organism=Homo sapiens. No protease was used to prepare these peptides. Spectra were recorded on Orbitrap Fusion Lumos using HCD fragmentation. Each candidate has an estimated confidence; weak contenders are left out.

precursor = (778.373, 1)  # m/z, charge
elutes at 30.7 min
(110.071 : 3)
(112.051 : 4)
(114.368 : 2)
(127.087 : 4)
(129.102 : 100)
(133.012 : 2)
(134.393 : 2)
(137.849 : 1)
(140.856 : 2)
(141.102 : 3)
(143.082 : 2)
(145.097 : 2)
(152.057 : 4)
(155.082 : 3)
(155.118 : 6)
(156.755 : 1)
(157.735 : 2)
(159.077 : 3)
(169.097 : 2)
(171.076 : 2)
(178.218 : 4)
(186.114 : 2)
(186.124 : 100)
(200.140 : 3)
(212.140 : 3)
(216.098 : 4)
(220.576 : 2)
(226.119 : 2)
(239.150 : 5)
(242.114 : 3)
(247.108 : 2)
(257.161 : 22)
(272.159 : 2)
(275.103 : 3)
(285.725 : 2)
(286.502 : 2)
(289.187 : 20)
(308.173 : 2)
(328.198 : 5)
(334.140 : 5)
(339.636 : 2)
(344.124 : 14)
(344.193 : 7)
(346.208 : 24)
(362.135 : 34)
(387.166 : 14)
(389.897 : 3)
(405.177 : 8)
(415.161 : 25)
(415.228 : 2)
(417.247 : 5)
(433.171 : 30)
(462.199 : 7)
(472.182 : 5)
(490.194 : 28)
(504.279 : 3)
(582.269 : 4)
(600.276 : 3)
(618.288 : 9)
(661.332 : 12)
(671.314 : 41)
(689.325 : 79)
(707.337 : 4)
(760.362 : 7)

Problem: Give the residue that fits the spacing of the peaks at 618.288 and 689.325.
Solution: Between the peaks lies a gap of 71.037, matching alanine (A), for which the residue mass is 71.037.

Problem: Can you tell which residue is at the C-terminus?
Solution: A, that is, alanine.

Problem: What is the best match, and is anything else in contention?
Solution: {"(pyro)-QYSAGKAA": 0.99}

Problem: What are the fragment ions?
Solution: {"186.124": "GK internal", "689.325": "b7", "671.314": "b7-H2O", "362.135": "b3", "433.171": "b4", "490.194": "b5", "415.161": "b4-H2O", "346.208": "y4", "257.161": "AGK internal", "289.187": "y3", "661.332": "a7", "618.288": "b6", "405.177": "a4", "760.362": "prec-H2O", "344.193": "SAGK internal", "462.199": "a5", "328.198": "y4-H2O", "472.182": "b5-H2O", "334.140": "a3", "417.247": "y5", "216.098": "SAG internal", "200.140": "KA internal", "275.103": "b2", "504.279": "y6", "159.077": "SA internal", "600.276": "b6-H2O", "247.108": "a2", "143.082": "y2-H2O"}

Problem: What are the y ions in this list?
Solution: y3, y4, y5 and y6.

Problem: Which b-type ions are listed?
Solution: b2, b3, b4, b5, b6 and b7.